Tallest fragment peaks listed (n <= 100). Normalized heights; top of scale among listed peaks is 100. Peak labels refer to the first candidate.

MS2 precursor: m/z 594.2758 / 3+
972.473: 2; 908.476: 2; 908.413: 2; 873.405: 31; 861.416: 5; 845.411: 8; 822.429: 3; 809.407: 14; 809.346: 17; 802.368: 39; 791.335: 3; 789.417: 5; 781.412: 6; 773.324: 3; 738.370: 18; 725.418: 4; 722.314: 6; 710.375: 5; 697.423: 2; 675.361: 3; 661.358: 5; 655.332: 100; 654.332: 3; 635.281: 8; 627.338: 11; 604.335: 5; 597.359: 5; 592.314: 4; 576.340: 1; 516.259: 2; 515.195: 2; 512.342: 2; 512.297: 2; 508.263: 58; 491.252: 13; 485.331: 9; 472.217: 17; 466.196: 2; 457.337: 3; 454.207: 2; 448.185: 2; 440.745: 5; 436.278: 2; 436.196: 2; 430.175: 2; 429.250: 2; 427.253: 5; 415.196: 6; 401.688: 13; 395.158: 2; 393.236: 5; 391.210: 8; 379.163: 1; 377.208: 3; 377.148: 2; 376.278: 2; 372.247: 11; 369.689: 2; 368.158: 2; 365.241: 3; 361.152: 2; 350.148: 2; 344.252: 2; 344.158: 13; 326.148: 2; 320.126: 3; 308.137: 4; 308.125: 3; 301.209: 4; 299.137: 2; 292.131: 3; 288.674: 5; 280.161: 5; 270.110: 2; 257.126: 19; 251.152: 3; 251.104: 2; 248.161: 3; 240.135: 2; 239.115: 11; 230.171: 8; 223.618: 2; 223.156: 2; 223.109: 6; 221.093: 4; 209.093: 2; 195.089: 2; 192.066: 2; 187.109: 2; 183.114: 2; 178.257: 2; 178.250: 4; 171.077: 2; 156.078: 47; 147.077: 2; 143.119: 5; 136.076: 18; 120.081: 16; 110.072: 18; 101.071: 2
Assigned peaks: y1 (156.08) | y2 (257.13) | y3 (344.16) | y4 (415.20) | y5 (472.22) | y6 (635.28) | y7 (722.31) | y8 (809.35) | y9 (908.41) | b1 (393.24) | b2 (508.26) | b3 (655.33) | b4 (802.37) | b5 (873.41) | b6 (972.47) | y2-H2O (239.12) | y3-H2O (326.15) | y5-H2O (454.21) | y8-H2O (791.34) | b4-CH4SO (738.37) | b5-CH4SO (809.41) | b6-CH4SO (908.48) | a1 (365.24) | a3 (627.34) | a5 (845.41) | int(VS) (187.11) | int(YG) (221.09) | int(SY-CO) (223.11) | int(SY) (251.10) | int(YGA) (292.13) | int(SYG) (308.13) | int(SYGA) (379.16) | int(SSYG) (395.16) | immonium H (110.07) | immonium F (120.08) | immonium Y (136.08) | intact tag (230.17)
Candidates: {"(+229.16)-YDFM(+15.99)AVSSYGASTH": 0.99}
PTMs: a TMT 6/10/11-plex tag on the N-terminus and oxidation on M4
Calculated monoisotopic mass: 1779.7977 Da
Error: +4.4 ppm
Intensity explained: 71%
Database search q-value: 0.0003
Protein: Hypoxanthine phosphoribosyltransferase (Dhaf_1437, B8FNW6)
Location: 61-74
Species: Desulfitobacterium hafniense
Measured neutral mass: 1779.806 Da
Termini: one end was not made by the enzyme
Order not fixed by the main ion series: none

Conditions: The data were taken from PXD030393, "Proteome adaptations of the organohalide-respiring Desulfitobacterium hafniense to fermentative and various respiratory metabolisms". Sampled organism(s): Desulfitobacterium hafniense DCB-2. Sample details: strain: DCB-2; material: cells; extract: OFF-Gel peptide fraction; fraction: 05. Digestion: trypsin. The peptide ions were fragmented by HCD; the mass spectrometer was Orbitrap Fusion Lumos.